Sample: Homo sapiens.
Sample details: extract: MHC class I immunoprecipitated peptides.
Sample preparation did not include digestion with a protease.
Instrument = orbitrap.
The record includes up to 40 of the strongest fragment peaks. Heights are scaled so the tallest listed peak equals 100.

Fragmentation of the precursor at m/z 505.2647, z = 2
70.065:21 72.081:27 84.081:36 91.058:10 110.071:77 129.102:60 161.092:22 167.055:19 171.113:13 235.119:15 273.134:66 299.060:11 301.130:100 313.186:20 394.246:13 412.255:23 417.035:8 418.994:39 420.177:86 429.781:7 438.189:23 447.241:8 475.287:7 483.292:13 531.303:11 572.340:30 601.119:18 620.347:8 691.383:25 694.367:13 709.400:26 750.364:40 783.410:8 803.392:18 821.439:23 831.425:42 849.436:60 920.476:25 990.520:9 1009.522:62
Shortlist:
1) HYHPSKVAA (confidence 99%)
PTMs: none
Chemical formula: C46H68N14O12
Calculated mass: 1008.5141 Da
Precursor mass error: +0.7 ppm
Intensity explained: 77%
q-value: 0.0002
Fragment annotation:
70.065 imm(P)
72.081 imm(V)
84.081 imm(K-NH3)
110.071 imm(H)
161.092 y2
171.113 VA internal
235.119 HP internal
273.134 a2
301.130 b2
313.186 PSK internal
412.255 PSKV internal
420.177 b3-H2O
438.189 b3
475.287 y5
483.292 PSKVA internal
572.340 y6
691.383 y7-H2O
709.400 y7
750.364 b6
821.439 a7
831.425 b7-H2O
849.436 b7
920.476 b8
1009.522 prec